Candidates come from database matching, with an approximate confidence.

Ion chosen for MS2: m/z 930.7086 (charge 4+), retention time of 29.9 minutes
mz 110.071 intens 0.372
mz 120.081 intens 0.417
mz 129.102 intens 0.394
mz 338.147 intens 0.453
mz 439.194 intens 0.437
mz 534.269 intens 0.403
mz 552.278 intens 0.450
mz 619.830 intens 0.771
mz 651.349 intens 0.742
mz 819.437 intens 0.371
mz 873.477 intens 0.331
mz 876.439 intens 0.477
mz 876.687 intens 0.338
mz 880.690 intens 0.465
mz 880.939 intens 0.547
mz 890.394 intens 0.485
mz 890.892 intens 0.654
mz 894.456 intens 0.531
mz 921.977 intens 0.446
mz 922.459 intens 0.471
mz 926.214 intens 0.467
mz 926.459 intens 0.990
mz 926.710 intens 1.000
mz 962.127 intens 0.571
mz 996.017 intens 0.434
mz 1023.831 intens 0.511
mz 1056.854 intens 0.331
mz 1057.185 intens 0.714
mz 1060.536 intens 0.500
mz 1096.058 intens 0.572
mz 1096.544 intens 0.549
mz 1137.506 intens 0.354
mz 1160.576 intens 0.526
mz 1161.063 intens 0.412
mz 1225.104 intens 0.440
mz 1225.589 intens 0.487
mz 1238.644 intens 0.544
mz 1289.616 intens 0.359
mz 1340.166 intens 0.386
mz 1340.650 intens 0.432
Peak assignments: 110.071 -> Imm-H | 120.081 -> Imm-F | 338.147 -> b3 | 439.194 -> b4 | 534.269 -> b5-H2O | 552.278 -> b5 | 619.830 -> y11²⁺ | 651.349 -> b6 | 819.437 -> b8-H2O | 873.477 -> y15²⁺ | 880.690 -> y31⁴⁺ | 880.939 -> y31⁴⁺ 13C | 926.214 -> precursor-H2O⁴⁺ | 926.459 -> precursor-NH3⁴⁺ | 926.710 -> precursor-NH3⁴⁺ 13C | 996.017 -> y17²⁺ | 1023.831 -> y27³⁺ | 1056.854 -> y28³⁺ | 1057.185 -> y28³⁺ 13C | 1060.536 -> y18²⁺ | 1096.058 -> y19²⁺ | 1160.576 -> y20²⁺ | 1225.104 -> y21²⁺ | 1238.644 -> y11 | 1289.616 -> y22²⁺
Candidates:
1) AEHTLVSVGFTEEEAENMLEKHPSELSVGEKHR (highly likely)
Modifications: none; Calculated monoisotopic mass: 3718.7897 Da; Precursor mass error: +4.2 ppm; Explained intensity: 65%; Bond coverage: 13 of 32; Source protein: Methyl coenzyme M reductase, component A2 (atwA, Q6LZK7); Position in protein: 404-436; Taxon: Methanococcus maripaludis; Measured neutral mass: 3718.805 Da

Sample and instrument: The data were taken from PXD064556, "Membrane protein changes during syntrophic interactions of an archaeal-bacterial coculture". The study's record names Nitratidesulfovibrio vulgaris str. Hildenborough and Methanococcus maripaludis S2. Recorded for this sample: treatment: monoculture; material: whole cells; medium: CCMA medium, anaerobic, 37 °C; time: stationary phase. The peptides result from digestion with trypsin. Fragmentation was carried out by HCD, with Orbitrap Exploris 480 as the instrument.